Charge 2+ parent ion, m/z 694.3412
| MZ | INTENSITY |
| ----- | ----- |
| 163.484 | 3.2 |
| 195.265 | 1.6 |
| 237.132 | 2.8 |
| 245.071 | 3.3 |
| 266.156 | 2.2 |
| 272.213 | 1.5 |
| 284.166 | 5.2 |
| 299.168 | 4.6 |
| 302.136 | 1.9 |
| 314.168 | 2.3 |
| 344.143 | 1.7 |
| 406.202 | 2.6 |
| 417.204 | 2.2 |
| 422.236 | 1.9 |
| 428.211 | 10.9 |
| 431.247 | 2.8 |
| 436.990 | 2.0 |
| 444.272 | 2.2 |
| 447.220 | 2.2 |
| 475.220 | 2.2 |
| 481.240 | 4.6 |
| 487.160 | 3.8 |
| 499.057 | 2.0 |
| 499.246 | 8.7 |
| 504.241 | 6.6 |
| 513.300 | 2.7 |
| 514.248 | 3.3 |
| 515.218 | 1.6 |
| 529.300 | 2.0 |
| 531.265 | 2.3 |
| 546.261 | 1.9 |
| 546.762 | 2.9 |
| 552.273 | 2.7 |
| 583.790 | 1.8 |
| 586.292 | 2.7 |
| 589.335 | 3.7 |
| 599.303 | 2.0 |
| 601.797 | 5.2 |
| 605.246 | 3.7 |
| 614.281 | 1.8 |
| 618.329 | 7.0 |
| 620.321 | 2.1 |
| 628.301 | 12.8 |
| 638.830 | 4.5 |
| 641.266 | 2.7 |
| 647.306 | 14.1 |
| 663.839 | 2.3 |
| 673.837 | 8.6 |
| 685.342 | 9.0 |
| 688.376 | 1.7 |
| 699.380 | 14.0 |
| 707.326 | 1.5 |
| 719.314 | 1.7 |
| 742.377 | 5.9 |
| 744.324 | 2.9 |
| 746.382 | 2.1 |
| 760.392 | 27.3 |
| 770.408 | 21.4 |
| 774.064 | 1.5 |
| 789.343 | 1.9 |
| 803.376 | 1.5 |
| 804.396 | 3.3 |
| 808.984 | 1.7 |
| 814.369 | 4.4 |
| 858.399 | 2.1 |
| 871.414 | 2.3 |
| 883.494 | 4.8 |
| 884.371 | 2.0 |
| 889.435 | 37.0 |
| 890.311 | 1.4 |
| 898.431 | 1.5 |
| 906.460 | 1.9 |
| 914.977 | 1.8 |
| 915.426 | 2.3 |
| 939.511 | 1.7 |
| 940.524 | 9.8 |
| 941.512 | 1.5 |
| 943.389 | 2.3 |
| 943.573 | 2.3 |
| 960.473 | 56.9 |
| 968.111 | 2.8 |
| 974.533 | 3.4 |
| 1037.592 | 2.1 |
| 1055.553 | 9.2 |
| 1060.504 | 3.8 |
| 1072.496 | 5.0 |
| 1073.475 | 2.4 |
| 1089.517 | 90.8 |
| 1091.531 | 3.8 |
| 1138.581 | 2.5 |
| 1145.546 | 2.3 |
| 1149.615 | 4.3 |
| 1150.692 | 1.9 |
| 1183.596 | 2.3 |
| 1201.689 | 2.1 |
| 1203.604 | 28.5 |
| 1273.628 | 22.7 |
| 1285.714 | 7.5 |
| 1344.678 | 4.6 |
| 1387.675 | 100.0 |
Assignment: [+43.0058]-AALEAELDTFHK (prob. 0.90)
PTMs: carbamylation on the N-terminus; Formula: C61H94N16O21; Precursor error: -7.3 ppm; Explained intensity: 60%; Backbone bonds with an ion: 8 of 11; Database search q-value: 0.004; Protein match: FAD/NAD(P)-binding domain-containing protein (PDIGIT_LOCUS12401, A0A9W4UP32); Residues: 138-149; Organism: Periconia digitata
Fragment ions:
m/z 284.166: y2
m/z 299.168: b3
m/z 314.168: int ALE
m/z 428.211: b4
m/z 481.240: b5-18
m/z 499.246: b5
m/z 601.797: y10(2+)
m/z 628.301: b6
m/z 647.306: y5
m/z 685.342: parent-18(2+)
m/z 742.377: y6-18
m/z 760.392: y6
m/z 871.414: y7-18
m/z 889.435: y7
m/z 960.473: y8
m/z 1072.496: y9-17
m/z 1089.517: y9
m/z 1273.628: y11
m/z 1387.675: parent

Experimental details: This sample is of Periconia digitata origin. Sample details: strain: Y3 (CNCM I-4278); material: mycelium. For digestion, trypsin was used. The data come from timsTOF Pro.